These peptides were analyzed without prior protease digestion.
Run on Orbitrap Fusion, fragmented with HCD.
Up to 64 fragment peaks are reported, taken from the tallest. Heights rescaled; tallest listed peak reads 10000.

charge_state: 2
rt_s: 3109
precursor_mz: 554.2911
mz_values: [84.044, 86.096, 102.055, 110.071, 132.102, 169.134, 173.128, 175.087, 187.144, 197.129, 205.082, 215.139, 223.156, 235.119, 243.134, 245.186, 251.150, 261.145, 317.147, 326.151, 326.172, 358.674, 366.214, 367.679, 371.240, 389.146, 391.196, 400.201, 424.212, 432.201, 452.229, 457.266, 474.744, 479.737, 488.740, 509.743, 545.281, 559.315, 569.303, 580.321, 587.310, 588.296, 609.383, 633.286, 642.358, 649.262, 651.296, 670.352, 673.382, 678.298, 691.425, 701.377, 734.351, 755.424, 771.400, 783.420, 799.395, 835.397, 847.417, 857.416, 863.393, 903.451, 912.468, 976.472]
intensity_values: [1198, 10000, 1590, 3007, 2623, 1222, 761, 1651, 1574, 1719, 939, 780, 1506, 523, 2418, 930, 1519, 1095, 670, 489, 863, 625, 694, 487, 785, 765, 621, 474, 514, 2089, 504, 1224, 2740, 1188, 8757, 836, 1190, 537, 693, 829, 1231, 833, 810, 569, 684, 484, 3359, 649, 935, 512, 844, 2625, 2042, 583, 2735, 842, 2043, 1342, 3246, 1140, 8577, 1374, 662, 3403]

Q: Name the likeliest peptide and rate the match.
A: TLRESM[Oxidation]ELL - very high

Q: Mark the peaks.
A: immonium E-H2O 84.04; immonium L/I 86.10; immonium E 102.06; y1 132.10; a2 187.14; b2-H2O 197.13; b2 215.14; internal EL 243.13; y2 245.19; b6-H2O++ 358.67; b6++ 367.68; b3 371.24; b7++ 432.20; y4-CH4SO 457.27; b8-H2O++ 479.74; b8++ 488.74; prec-H2O++ 545.28; b5-H2O 569.30; b5 587.31; b6-CH4SO 670.35; b6 734.35; b7-CH4SO 799.40; a7 835.40; b7 863.39; b8 976.47

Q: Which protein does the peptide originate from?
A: Cytochrome P450 1B1 (CYP1B1, Q16678), residues 521 to 529.

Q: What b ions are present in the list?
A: b2, b3, b5, b6, b7 and b8.